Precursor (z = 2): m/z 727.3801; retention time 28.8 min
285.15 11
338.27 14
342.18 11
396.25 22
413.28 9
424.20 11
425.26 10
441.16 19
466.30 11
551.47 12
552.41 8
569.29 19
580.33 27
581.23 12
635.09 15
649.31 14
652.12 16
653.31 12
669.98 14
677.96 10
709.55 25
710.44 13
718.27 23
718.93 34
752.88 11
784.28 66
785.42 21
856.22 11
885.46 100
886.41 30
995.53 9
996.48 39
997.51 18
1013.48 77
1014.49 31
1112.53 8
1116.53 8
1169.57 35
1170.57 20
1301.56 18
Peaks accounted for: b3 at 285.15, y3 at 338.27, b4 at 342.18, a5 at 413.28, b5-NH3 at 424.20, b5 at 441.16, y4 at 466.30, b6 at 569.29, y5 at 580.33, y5 iso1 at 581.23, y12^2+ at 649.31, y13^2+ at 677.96, parent-H2O^2+ at 718.27, y7 at 784.28, y7 iso1 at 785.42, y8 at 885.46, y8 iso1 at 886.41, y9-H2O at 995.53, y9-NH3 at 996.48, y9-NH3 iso1 at 997.51, y9 at 1013.48, y9 iso1 at 1014.49, y10 at 1112.53, b11 at 1116.53, y11 at 1169.57, y11 iso1 at 1170.57, b13 at 1301.56
Candidate peptides:
1) VGQGVQTGFNQGQK(+6) (very strong, 99%)
Elemental formula: C55[13C]6H98N20O21; Calculated monoisotopic mass: 1452.7417 Da; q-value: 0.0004; Protein match: Suprabasin (Sbsn, Q8CIT9); Position in protein: 565-578; Precursor neutral mass: 1452.746 Da; Residues whose order the peaks leave open: G8-F9, G12-Q13

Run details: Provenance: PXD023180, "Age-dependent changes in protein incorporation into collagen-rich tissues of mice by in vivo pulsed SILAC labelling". The sample was obtained from Mus musculus. Conditions of this sample: treatment: pulsed SILAC heavy lysine diet. Cleaved with trypsin. The spectra were recorded with CID fragmentation. Fragment tolerance: 0.5 m/z.